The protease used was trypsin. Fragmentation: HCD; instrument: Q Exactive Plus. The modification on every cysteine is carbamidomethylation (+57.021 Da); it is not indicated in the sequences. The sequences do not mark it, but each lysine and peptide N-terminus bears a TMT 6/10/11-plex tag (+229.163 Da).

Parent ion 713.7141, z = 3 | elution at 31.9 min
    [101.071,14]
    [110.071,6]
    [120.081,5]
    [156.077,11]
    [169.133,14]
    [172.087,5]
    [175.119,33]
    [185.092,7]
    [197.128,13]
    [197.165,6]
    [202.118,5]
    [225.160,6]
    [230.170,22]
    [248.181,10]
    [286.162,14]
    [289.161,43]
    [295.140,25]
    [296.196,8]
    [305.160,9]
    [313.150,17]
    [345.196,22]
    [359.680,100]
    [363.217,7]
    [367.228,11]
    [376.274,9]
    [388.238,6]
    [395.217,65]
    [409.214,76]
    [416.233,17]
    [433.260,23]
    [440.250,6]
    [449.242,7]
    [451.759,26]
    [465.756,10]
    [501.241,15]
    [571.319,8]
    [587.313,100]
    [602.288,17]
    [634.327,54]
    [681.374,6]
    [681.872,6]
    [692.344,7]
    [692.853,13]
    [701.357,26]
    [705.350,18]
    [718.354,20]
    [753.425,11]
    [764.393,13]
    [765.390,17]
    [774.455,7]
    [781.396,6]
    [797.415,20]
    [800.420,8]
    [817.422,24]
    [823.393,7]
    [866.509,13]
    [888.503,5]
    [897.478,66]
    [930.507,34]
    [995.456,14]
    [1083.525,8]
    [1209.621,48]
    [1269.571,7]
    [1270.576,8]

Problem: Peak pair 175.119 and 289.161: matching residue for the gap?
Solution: The gap comes to 114.042. The residue that fits is asparagine (N), residue mass 114.043.

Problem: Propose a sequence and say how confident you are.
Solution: HFGM[+15.9949]VIPSQPVVTPDNR (almost certain)

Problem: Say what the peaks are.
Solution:
b4++ 359.68
b5++ 409.21
y8+ 897.48
y11+ 1209.62
y2+ 289.16
b6+ 930.51
y1+ 175.12
y6+ 701.36
int PSQ-H2O 295.14
b5+ 817.42
intact tag 230.17
b4+ 718.35
y5+ 602.29
int PSQ 313.15
y4+ 501.24
int PV-CO 169.13
b3++ 286.16
immonium Q 101.07
b6-CH4SO+ 866.51
int PV 197.13
b1+ 367.23
b5-CH4SO+ 753.43
b6++ 465.76
int PVV 296.20
y7+ 800.42
b3+ 571.32
y8++ 449.24
int PS 185.09
immonium H 110.07
immonium F 120.08

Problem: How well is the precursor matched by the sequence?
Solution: Expected m/z 713.7121; deviation +2.8 ppm.

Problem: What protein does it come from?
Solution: DUF4198 domain-containing protein (DQK91_11590, A0A6P1ZI31), residues 23 to 39.

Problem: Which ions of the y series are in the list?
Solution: y1, y2, y4, y5, y6, y7, y8 and y11.

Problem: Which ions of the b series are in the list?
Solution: b1, b3, b4, b5 and b6.